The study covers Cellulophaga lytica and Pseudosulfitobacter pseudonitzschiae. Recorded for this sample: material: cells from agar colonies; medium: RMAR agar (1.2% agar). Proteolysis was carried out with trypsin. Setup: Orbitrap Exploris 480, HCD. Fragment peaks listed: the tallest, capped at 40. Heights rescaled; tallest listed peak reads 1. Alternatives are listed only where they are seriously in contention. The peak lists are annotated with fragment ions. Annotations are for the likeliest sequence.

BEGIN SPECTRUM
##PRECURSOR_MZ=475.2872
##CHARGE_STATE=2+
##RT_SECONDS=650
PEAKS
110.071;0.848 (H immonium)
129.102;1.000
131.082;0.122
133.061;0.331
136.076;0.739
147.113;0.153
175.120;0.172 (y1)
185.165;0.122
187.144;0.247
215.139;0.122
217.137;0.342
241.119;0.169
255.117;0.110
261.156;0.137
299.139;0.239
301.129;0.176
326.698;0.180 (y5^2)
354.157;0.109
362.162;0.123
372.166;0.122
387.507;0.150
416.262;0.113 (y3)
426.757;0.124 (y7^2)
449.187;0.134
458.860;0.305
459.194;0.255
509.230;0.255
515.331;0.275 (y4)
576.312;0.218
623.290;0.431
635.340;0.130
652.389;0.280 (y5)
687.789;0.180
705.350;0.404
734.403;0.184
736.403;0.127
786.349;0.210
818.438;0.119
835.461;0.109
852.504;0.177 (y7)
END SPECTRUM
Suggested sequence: PSLHVIQR (90%)
Mods: none
Monoisotopic mass: 948.5505 Da
Mass error: +9.8 ppm
Bonds covered: 5 of 7
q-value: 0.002
Source protein: OmpA/MotB domain protein (Celly_3258, F0RF59)
Species: Cellulophaga lytica
Residues whose order the peaks leave open: S2-L3, I6-Q7